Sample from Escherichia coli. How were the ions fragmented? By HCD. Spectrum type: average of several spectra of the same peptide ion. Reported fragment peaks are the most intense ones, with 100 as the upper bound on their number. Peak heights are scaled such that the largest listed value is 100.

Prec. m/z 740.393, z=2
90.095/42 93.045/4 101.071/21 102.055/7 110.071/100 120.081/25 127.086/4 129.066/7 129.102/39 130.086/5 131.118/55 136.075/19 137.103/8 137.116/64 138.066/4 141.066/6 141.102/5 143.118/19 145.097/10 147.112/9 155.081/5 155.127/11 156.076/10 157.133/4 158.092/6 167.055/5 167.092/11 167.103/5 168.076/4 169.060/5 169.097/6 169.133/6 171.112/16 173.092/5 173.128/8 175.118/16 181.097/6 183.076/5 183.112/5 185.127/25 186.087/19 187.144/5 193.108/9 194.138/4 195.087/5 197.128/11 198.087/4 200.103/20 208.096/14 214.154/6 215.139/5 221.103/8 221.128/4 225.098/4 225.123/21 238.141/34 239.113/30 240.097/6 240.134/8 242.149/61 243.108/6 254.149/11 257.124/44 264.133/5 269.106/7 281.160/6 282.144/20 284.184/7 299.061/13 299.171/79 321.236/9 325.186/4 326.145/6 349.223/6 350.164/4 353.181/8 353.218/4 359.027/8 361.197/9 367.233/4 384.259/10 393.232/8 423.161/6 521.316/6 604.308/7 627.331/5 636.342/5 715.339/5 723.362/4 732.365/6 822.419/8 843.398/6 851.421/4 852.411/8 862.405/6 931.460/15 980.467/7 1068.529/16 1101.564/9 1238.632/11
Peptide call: LQGIAQQNSFK(+8)HT, 0.99
Mods: a heavy SILAC label on K11
Elemental formula: C58[13C]6H102N18[15N]2O20
Theoretical neutral mass: 1478.7721 Da
Explained intensity: 37%
Backbone bonds with an ion: 6 of 12
Order not shown by the fragments: L1-Q2, A5-N8, S9-F10, H12-T13
Assignments: 101.071 immonium Q; 102.055 y1-H2O; 110.071 immonium H; 120.081 immonium F; 214.154 a2; 225.123 b2-NH3; 239.113 y2-H2O; 242.149 b2; 257.124 y2; 281.160 b3-H2O; 282.144 b3-NH3; 299.171 b3; 393.232 y3; 627.331 y5; 723.362 y6-H2O; 851.421 y7-H2O; 852.411 y7-NH3; 980.467 y8-NH3; 1068.529 y9; 1238.632 y11